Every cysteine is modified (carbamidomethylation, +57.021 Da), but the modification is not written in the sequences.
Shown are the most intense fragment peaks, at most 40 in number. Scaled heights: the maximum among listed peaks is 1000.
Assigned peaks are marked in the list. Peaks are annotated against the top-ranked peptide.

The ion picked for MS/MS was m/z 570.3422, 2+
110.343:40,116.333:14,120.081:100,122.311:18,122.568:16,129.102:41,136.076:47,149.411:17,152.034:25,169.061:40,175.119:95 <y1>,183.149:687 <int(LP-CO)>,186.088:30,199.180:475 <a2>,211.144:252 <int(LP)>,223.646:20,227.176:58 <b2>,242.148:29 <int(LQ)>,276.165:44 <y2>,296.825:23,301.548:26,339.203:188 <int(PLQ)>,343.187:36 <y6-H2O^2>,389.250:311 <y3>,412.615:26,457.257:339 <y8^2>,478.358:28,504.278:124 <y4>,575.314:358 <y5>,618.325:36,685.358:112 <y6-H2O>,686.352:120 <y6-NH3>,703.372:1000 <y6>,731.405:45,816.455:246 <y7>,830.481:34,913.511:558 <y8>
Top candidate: ILPLQAN[+0.9840]LTR 99%
Error: -1.0 ppm | Share of listed intensity explained: 89% | Bonds covered: 8 of 9 | Protein: Cyclic AMP-responsive element-binding protein 3 (CREB3, O43889) | Measured neutral mass: 1138.670 Da

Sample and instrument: Organism(s): Homo sapiens. Fragmentation by HCD.